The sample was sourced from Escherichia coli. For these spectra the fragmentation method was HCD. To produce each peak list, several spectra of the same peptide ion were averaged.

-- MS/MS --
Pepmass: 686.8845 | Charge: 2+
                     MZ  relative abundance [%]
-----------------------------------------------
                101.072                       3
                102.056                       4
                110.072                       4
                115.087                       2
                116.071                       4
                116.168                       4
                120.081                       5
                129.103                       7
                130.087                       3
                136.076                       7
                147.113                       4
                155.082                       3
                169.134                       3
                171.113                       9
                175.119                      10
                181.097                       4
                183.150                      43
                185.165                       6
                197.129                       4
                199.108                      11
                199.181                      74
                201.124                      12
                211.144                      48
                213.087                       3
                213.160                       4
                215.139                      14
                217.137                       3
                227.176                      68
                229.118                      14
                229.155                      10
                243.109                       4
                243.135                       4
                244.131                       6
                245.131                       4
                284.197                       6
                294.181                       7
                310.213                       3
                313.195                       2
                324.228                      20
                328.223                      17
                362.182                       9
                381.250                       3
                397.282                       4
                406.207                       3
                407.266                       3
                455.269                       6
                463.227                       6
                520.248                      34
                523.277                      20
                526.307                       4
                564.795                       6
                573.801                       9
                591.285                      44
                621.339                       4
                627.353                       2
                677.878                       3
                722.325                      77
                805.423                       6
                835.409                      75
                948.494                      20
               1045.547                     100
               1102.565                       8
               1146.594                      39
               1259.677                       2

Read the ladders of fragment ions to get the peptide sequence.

Charge 2+ and m/z 686.8845 put the neutral mass of the precursor at 1371.754 Da.

The y ions, taken from the C-terminus, build up from water plus a proton (19.018):
y1 175.119: +156.101 = R
y? 406.207: +231.088 = a gap (could be C + K, in either order)
y? 463.227: +57.020 = G
y? 520.248: +57.021 = G
y? 591.285: +71.037 = A
y? 722.325: +131.040 = M
y? 835.409: +113.084 = L/I
y? 948.494: +113.085 = L/I
y? 1045.547: +97.053 = P
y? 1146.594: +101.047 = T
y? 1259.677: +113.083 = L/I
From: last y ion; to: whole peptide (MH+); difference: 113.08 = L/I

b ions: N-terminus first, starting mass one proton (1.007):
b2 227.176: +226.169 = maybe L/I + L/I
b3 328.223: +101.047 = T

The steps fix LLTPLLMAGG{231.088}R, where a mass stands for residues that they leave open. I and L are not distinguished.

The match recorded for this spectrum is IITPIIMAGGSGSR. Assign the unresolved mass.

231.088 = SGS (calculated 231.086)
Calculated mass 1371.754 Da; observed 1371.754 Da.

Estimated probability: 99%
Fragment ions: 171.113 [internal TP-CO], 175.119 [y1], 181.097 [internal TP-H2O], 183.150 [internal PI-CO], 197.129 [internal IT-H2O], 199.108 [internal TP], 199.181 [a2], 211.144 [internal PI], 215.139 [internal IT], 217.137 [internal IM-CO], 227.176 [b2], 245.131 [internal IM], 310.213 [b3-H2O], 324.228 [internal PII], 328.223 [b3], 406.207 [y4], 407.266 [b4-H2O], 455.269 [internal PIIM], 463.227 [y5], 520.248 [y6], 523.277 [y11(2+)], 526.307 [internal PIIMA], 564.795 [y12-H2O(2+)], 573.801 [y12(2+)], 591.285 [y7], 621.339 [y13-H2O(2+)], 677.878 [prec-H2O(2+)], 722.325 [y8], 835.409 [y9], 948.494 [y10], 1045.547 [y11], 1146.594 [y12], 1259.677 [y13]